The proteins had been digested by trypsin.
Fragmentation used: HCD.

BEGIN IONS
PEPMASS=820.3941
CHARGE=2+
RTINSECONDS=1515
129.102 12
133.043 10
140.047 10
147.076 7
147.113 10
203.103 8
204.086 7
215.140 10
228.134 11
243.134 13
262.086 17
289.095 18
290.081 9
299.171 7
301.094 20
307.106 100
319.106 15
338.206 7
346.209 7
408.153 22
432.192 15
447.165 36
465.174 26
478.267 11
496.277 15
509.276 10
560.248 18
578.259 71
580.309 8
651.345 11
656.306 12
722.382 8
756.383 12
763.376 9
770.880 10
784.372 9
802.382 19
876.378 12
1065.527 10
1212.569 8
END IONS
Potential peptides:
1) LNAEM(+15.99)SQQAAAYAQK	0.90
Molecular formula: C68H110N20O25S; Explained intensity: 16%; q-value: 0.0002; Order not shown by the fragments: L1-N2, S6-Q8, A13-Q14
Marked peaks:
129.10: y1-18
147.11: y1
228.13: b2
299.17: b3
346.21: y3
509.28: y4
580.31: y5
651.35: y6
722.38: y7
1065.53: y10
1212.57: y11